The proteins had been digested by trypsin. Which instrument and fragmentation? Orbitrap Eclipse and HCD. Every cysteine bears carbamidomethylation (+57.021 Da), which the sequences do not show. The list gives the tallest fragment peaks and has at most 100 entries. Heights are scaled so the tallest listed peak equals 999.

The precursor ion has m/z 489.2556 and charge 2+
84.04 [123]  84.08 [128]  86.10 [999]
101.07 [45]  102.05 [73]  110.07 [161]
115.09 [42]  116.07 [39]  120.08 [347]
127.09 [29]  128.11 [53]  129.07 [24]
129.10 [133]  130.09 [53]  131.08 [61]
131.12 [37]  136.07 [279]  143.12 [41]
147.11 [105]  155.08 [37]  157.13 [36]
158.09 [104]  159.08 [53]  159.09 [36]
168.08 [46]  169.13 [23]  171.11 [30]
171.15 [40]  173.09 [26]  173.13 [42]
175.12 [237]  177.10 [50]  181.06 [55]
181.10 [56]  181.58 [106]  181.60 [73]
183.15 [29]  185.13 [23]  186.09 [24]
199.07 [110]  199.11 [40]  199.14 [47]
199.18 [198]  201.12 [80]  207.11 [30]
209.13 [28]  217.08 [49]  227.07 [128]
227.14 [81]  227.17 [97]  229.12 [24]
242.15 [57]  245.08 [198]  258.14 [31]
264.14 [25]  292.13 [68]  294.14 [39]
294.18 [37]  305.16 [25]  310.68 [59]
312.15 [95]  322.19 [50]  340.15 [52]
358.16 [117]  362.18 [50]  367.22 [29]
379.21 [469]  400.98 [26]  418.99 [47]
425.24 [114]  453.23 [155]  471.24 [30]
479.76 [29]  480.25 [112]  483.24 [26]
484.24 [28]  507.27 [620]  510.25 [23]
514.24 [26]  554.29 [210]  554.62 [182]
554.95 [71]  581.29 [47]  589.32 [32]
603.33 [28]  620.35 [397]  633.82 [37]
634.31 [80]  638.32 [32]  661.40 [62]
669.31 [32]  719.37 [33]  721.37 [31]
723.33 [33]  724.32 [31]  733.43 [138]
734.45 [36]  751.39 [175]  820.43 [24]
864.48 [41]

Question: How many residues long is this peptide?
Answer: Residues: 8.

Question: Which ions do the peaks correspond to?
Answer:
y1 +R	175.12
y2 +F	322.19
y3 +G	379.21
y4 +Q	507.27
y5 +I	620.35
y5++	310.68
y6 +I	733.43
y6++	367.22
b2 +ED	245.08
b3 +I	358.16
b4 +I	471.24
y1-NH3	158.09
y2-NH3	305.16
y3-NH3	362.18
b2-H2O	227.07
b3-H2O	340.15
b4-H2O	453.23
b5-H2O	581.29
a1	102.05
a2	217.08
precursor-H2O++	480.25
QG internal	186.09
II-CO internal	199.18
DI-CO internal	201.12
II internal	227.17
DI internal	229.12
IQ internal	242.15
E-H2O immonium	84.04
L/I immonium	86.10
Q immonium	101.07
F immonium	120.08

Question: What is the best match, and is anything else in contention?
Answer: EDIIQGFR, near certain

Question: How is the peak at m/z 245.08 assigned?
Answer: m/z 245.08 is due to b2, that is, the first 2 residues (ED), charge 1+.